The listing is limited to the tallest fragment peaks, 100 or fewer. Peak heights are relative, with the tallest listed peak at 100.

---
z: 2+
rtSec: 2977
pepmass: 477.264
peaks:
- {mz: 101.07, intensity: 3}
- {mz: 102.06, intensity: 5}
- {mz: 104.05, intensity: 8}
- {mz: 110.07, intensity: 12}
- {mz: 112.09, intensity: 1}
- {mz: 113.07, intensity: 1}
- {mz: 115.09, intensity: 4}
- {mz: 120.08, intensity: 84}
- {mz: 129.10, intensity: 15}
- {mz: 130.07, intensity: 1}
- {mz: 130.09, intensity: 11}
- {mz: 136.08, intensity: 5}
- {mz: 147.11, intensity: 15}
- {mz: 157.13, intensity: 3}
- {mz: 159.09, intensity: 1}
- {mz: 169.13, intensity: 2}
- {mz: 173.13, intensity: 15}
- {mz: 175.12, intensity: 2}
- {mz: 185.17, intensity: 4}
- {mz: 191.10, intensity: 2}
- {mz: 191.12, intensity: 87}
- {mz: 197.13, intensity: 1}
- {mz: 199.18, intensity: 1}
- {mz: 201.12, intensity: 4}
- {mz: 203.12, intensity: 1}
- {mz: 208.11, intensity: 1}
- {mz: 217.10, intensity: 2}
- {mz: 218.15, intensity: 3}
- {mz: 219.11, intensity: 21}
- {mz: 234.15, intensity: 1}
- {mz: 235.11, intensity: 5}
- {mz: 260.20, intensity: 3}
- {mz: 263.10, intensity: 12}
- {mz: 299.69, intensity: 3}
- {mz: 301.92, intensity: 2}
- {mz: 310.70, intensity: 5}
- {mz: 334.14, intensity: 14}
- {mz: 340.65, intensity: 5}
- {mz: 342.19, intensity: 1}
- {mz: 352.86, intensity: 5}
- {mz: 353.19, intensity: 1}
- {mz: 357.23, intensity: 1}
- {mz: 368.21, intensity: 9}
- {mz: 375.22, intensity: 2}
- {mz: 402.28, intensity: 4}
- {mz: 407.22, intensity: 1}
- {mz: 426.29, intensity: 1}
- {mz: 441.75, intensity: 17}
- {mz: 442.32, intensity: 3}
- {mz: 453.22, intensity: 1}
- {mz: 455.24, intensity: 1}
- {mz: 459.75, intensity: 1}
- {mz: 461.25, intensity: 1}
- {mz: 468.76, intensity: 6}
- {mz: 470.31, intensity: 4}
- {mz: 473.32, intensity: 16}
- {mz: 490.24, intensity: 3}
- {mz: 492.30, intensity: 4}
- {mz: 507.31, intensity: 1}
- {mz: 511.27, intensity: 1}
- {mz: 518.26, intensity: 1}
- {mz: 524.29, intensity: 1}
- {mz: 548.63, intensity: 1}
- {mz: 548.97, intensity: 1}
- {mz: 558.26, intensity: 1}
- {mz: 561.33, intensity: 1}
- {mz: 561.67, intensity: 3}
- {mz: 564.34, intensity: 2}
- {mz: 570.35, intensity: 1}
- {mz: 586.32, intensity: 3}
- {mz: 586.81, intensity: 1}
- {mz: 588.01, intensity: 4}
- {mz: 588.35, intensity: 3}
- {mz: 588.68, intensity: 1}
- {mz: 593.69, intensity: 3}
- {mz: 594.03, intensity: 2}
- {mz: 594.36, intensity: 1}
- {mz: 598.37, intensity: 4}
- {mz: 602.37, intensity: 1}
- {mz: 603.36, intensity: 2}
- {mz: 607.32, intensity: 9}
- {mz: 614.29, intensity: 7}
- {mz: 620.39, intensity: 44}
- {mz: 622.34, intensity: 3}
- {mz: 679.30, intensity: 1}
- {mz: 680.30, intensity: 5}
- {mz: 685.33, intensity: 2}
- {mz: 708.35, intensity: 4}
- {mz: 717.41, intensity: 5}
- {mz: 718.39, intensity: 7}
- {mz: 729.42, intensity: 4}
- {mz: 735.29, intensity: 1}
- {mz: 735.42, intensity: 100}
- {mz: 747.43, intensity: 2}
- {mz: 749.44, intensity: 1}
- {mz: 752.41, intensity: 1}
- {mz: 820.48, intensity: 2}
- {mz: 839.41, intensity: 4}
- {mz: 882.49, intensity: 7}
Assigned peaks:
147.11,y1 +K
402.28,y3 +RV
473.32,y4 +A
620.39,y5 +F
310.70,y5 2+
735.42,y6 +D
368.21,y6 2+
882.49,y7 +F
441.75,y7 2+
219.11,b2 +AF
334.14,b3 +D
708.35,b6 +FAR
129.10,y1-H2O
130.09,y1-NH3
603.36,y5-NH3
717.41,y6-H2O
718.39,y6-NH3
191.12,a2
235.11,int(FD-CO)
263.10,int(FD)
490.24,int(DFAR)
112.09,immonium R-NH3
120.08,immonium F
Top candidate: AFDFARVK [0.99]
PTMs: none | Chemical formula: C45H68N12O11 | Monoisotopic mass: 952.5131 Da | Backbone bonds with an ion: 7 of 7 | Protein match: Clathrin coat assembly protein AP180 (Snap91, Q61548) | Protein positions: 142-149

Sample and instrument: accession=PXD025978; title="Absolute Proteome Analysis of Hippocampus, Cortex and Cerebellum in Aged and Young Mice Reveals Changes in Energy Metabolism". The sample was obtained from Mus musculus. Proteins were digested with trypsin. Instrument and fragmentation method: Q Exactive HF, HCD.